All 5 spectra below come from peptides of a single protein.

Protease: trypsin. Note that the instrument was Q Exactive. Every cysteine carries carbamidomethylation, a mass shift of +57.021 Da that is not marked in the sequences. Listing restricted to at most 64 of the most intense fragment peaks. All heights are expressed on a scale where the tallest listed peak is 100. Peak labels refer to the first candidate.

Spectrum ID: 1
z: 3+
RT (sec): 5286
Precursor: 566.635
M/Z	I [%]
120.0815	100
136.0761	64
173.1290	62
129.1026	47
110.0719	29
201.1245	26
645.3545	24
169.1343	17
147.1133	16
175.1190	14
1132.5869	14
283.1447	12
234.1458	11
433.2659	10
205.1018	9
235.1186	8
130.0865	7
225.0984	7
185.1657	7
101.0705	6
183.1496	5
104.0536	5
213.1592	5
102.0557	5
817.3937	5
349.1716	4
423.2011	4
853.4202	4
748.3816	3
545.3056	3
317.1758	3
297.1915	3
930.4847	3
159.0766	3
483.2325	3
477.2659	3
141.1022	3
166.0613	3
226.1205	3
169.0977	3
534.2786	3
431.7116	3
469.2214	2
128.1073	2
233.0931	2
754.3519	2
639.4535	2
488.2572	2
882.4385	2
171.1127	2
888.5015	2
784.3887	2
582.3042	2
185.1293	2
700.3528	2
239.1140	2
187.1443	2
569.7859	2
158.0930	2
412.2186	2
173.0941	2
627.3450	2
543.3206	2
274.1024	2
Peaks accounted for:
* 104.0536 = imm M
* 110.0719 = imm H
* 129.1026 = y(1)-H2O
* 130.0865 = y(1)-NH3
* 147.1133 = y(1)
* 173.1290 = a(2)
* 201.1245 = b(2)
* 234.1458 = y(2)
* 297.1915 = int. PAK
* 349.1716 = y(3)
* 412.2186 = int. DPAK
* 423.2011 = int. HLGD
* 469.2214 = int. LMSH
* 477.2659 = y(4)
* 534.2786 = y(10)^2+
* 627.3450 = y(6)-H2O
* 645.3545 = y(6)
* 817.3937 = y(8)
* 930.4847 = y(9)
* 1132.5869 = b(11)-H2O
Peptide: SLVLMSHLGDPAKDSK (prob. 99%)

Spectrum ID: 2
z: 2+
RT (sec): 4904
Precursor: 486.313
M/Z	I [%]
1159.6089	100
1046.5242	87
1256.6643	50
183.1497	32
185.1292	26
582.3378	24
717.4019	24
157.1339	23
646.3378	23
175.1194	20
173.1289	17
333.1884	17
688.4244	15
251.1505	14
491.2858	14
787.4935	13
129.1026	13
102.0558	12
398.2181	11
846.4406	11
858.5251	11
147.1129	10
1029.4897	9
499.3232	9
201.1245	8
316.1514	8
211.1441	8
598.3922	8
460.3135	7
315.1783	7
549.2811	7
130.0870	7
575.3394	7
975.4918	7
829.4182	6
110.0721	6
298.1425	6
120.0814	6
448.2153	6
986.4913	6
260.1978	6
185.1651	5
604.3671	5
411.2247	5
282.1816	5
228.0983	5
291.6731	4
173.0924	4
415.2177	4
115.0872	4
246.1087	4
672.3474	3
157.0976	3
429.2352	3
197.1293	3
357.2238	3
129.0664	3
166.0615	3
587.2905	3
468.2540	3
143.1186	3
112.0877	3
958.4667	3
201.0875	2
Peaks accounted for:
* 129.1026 = y(1)-H2O
* 130.0870 = y(1)-NH3
* 147.1129 = y(1)
* 157.1339 = a(2)
* 185.1292 = b(2)
* 260.1978 = y(2)
* 460.3135 = y(4)
* 575.3394 = y(5)
* 688.4244 = y(6)
* 787.4935 = y(7)
* 858.5251 = y(8)
Peptide: IAVLDSLLK (prob. 99%)
Probable second peptide in the scan: KLLSGVEQISSAVK [z=3] - y(5) 491.2858, b(5) 499.3232, b(6) 598.3922, y(6) 604.3671

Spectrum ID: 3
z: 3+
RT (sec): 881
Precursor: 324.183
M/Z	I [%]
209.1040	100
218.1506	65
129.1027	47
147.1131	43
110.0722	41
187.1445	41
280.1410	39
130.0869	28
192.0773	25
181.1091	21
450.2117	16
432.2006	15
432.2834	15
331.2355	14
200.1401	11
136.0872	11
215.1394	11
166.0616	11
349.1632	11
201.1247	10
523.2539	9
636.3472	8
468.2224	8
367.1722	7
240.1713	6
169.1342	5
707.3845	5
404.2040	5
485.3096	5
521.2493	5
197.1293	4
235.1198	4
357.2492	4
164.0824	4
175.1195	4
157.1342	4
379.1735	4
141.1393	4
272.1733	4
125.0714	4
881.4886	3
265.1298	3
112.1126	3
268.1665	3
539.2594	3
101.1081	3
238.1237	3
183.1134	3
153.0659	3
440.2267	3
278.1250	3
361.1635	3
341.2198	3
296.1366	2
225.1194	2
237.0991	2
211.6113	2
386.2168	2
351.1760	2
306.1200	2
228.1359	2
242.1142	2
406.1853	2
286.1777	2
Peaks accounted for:
* 101.1081 = imm K
* 110.0722 = imm H
* 129.1027 = y(1)-H2O
* 130.0869 = y(1)-NH3
* 147.1131 = y(1)
* 181.1091 = a(2)
* 187.1445 = int. TI-CO
* 197.1293 = int. TI-H2O
* 200.1401 = y(2)-H2O
* 201.1247 = y(2)-NH3
* 209.1040 = b(2)
* 215.1394 = int. TI
* 218.1506 = y(2)
* 268.1665 = int. ATI-H2O
* 278.1250 = int. HAS-H2O
* 280.1410 = b(3)
* 286.1777 = int. ATI
* 296.1366 = int. HAS
* 331.2355 = y(3)
* 349.1632 = b(4)-H2O
* 367.1722 = b(4)
* 432.2834 = y(4)
* 440.2267 = a(5)
* 450.2117 = b(5)-H2O
* 468.2224 = b(5)
* 485.3096 = y(5)-H2O
* 521.2493 = b(6)-H2O
* 539.2594 = b(6)
* 881.4886 = y(9)-H2O
Peptide: AHASTATIAK (prob. 99%)

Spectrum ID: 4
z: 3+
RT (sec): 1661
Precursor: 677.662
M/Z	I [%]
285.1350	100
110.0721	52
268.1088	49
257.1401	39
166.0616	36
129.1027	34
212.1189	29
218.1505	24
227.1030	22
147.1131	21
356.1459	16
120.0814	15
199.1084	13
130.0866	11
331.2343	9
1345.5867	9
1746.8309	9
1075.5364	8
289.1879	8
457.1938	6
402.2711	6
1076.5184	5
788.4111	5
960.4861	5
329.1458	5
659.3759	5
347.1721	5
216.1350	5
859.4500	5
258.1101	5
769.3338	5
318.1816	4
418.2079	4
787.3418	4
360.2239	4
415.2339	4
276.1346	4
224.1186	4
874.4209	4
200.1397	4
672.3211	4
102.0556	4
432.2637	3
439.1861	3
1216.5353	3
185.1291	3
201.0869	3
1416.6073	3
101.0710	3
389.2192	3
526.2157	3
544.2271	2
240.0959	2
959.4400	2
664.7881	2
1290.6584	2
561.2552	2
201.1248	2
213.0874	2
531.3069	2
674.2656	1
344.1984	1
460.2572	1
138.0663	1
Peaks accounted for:
* 101.0710 = imm Q
* 102.0556 = imm E
* 110.0721 = imm H
* 120.0814 = imm F
* 129.1027 = y(1)-H2O
* 130.0866 = y(1)-NH3
* 147.1131 = y(1)
* 185.1291 = int. AL
* 199.1084 = int. PE-CO
* 200.1397 = y(2)-H2O
* 201.0869 = int. AE
* 201.1248 = y(2)-NH3
* 216.1350 = int. SK
* 218.1505 = y(2)
* 227.1030 = int. PE
* 240.0959 = int. EQ-H2O
* 257.1401 = a(2)
* 258.1101 = int. EQ
* 285.1350 = b(2)
* 329.1458 = int. AEQ
* 331.2343 = y(3)
* 356.1459 = int. PEE
* 402.2711 = y(4)
* 457.1938 = int. PEET
* 531.3069 = y(5)
* 544.2271 = int. PEETS
* 659.3759 = y(6)
* 672.3211 = int. PEETSK
* 788.4111 = y(7)
* 859.4500 = y(8)
* 960.4861 = y(9)
* 1075.5364 = y(10)
* 1290.6584 = y(12)
* 1746.8309 = y(16)
Peptide: FHPEETSKDTAEQEALAK (prob. 99%)

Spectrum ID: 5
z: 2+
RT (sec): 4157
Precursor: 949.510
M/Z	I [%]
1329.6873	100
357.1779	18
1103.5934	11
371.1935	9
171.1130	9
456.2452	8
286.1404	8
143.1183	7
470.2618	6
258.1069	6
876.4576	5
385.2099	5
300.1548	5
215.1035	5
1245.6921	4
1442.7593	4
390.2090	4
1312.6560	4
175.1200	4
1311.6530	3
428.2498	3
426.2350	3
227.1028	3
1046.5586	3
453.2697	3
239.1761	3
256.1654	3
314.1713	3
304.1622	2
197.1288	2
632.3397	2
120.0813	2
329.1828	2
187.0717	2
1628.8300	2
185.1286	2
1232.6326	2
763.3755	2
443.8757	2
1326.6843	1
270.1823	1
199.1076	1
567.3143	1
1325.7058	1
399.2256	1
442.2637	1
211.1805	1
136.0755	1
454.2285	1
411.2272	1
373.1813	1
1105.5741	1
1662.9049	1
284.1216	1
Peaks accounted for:
* 143.1183 = a(2)
* 171.1130 = b(2)
* 175.1200 = y(1)
* 185.1286 = int. AL
* 187.0717 = int. DA
* 199.1076 = int. PE-CO
* 215.1035 = int. VD
* 227.1028 = int. PE
* 270.1823 = b(3)
* 286.1404 = int. VDA
* 300.1548 = int. DAL
* 314.1713 = int. VVD
* 357.1779 = int. LEN
* 373.1813 = y(3)-NH3
* 385.2099 = b(4)
* 390.2090 = y(3)
* 399.2256 = int. VDAL
* 411.2272 = int. ALPE
* 428.2498 = a(5)
* 454.2285 = int. PEGGI
* 456.2452 = b(5)
* 567.3143 = int. PEGGIL
* 632.3397 = y(5)
* 763.3755 = y(6)
* 876.4576 = y(7)
* 1046.5586 = y(9)
* 1103.5934 = y(10)
* 1232.6326 = y(11)
* 1311.6530 = y(12)-H2O
* 1312.6560 = y(12)-NH3
* 1329.6873 = y(12)
* 1442.7593 = y(13)
* 1628.8300 = y(15)
Peptide: AVVDALPEGGILMLENTR (prob. 99%)

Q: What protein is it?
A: Phosphoglycerate kinase (pgk, A0AA87NM70, Treponema medium).

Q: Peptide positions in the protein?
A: SLVLMSHLGDPAKDSK (53-68), AVVDALPEGGILMLENTR (119-136), FHPEETSKDTAEQEALAK (137-154), AHASTATIAK (174-183), IAVLDSLLK (225-233).

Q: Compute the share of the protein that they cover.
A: A total of 71 of 418 residues (17%).